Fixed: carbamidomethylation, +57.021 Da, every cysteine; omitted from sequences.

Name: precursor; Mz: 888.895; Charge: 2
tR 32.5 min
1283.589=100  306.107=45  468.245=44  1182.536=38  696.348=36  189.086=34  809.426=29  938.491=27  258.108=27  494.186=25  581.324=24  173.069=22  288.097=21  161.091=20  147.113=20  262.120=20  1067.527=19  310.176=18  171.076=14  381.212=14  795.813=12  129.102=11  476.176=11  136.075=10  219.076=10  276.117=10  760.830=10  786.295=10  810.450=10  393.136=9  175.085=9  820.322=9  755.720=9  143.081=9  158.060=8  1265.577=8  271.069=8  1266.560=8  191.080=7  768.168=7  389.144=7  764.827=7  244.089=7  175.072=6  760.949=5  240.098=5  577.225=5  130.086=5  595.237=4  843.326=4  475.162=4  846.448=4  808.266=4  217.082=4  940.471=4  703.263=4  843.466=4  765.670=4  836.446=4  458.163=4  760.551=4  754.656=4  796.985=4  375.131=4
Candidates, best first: {"TSSW[+31.9898]TDEEIDLSAYK": "strong"}
Molecular formula: C76H113N17O32
Intensity explained: 74%
Cleavages seen: 13 of 14
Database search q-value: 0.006
Protein: Bacillopeptidase F (bpr, P16397)
Location: 745-759
Taxon: Bacillus subtilis
Marked peaks: {"1283.589": "y11", "306.107": "int. SW[+31.9898]", "468.245": "y4", "1182.536": "y10", "696.348": "y6", "189.086": "b2", "809.426": "y7", "938.491": "y8", "258.108": "b3-18", "494.186": "b4", "581.324": "y5", "288.097": "int. SW[+31.9898]-18", "161.091": "a2", "147.113": "y1", "1067.527": "y9", "310.176": "y2", "171.076": "b2-18", "381.212": "y3", "129.102": "y1-18", "476.176": "b4-18", "136.075": "imm(Y)", "276.117": "b3", "393.136": "int. SSW[+31.9898]", "1265.577": "y11-18", "1266.560": "y11-17", "175.072": "int. SS", "577.225": "b5-18", "130.086": "y1-17", "595.237": "b5", "475.162": "int. TDEE", "217.082": "int. TD", "375.131": "int. SSW[+31.9898]-18"}

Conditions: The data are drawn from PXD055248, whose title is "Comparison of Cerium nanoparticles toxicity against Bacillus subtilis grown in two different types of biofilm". Source organism: Bacillus subtilis. Sample conditions: strain: NCIB3610. Digestion enzyme: trypsin. These spectra were measured on Q Exactive.